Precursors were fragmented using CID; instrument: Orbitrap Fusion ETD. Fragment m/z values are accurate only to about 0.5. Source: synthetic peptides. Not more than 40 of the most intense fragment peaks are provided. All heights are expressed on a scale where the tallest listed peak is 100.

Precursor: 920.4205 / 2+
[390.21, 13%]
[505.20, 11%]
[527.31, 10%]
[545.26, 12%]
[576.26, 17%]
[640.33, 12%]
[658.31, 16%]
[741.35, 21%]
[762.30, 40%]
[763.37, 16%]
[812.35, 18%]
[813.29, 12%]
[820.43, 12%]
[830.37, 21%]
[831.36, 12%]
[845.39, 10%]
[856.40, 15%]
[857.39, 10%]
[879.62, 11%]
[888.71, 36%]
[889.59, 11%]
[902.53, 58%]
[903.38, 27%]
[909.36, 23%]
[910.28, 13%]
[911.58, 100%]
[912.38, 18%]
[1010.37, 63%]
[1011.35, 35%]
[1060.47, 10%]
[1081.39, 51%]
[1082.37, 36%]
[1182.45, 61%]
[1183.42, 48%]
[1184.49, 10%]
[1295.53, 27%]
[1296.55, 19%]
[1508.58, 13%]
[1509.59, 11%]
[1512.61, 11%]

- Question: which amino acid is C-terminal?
  K, lysine.

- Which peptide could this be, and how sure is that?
  #1 ISGASELTATM(ox)GEADGGEK (near certain)

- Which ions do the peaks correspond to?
  - y4, 390.21
- y5, 505.20
- b6-H2O, 527.31
- b6, 545.26
- y6, 576.26
- b7-H2O, 640.33
- b7, 658.31
- b8-H2O, 741.35
- y8, 762.30
- y8 13C, 763.37
- b9-H2O, 812.35
- b9-H2O 13C, 813.29
- y17^2, 820.43
- b9, 830.37
- b9 13C, 831.36
- y9, 909.36
- y9 13C, 910.28
- parent-H2O^2, 911.58
- y10, 1010.37
- y10 13C, 1011.35
- b11-H2O, 1060.47
- y11, 1081.39
- y11 13C, 1082.37
- y12, 1182.45
- y12 13C, 1183.42
- y13, 1295.53
- y13 13C, 1296.55

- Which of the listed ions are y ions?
  y4, y5, y6, y8, y9, y10, y11, y12, y13 and y17.

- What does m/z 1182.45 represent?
  m/z 1182.45 is due to y12, that is, the last 12 residues (TATMGEADGGEK), charge 1+.

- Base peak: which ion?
  That's parent-H2O^2 at m/z 911.58, in other words the whole peptide after loss of water.

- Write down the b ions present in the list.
  b6, b7 and b9.